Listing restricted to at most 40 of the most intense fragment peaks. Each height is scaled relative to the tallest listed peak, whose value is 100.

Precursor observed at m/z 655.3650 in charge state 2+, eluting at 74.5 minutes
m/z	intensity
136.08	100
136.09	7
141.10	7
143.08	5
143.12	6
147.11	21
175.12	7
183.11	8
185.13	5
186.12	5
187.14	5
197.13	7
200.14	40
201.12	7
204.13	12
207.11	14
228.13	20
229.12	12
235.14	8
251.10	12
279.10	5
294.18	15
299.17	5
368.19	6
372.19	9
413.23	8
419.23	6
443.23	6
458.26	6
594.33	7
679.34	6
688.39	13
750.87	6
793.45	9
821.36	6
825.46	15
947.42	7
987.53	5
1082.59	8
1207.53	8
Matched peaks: y1 147.11 | y2-H2O 186.12 | a2 200.14 | y2 204.13 | b2 228.13 | b3 299.17 | b4-H2O 368.19 | y9²⁺ 413.23 | y5 419.23 | b7 679.34 | y8 688.39 | y9 825.46 | y12 1082.59
First choice: NIASVHGLVGSAGK
Probability: 0.99
Next best: none
Backbone bonds with an ion: 8 of 13; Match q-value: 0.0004; Source protein: D-beta-hydroxybutyrate dehydrogenase (bdhA, Q1LQZ4); Position in protein: 137-150; Termini: one end was not made by the enzyme

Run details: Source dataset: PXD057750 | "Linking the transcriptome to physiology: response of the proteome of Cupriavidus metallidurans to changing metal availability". In terms of species, the sample is from Cupriavidus metallidurans CH34. Conditions of this sample: medium: Tris-buffered mineral salt medium with sodium gluconate. Protein cleavage by trypsin. Instrument = Orbitrap Exploris 480; fragmentation = HCD.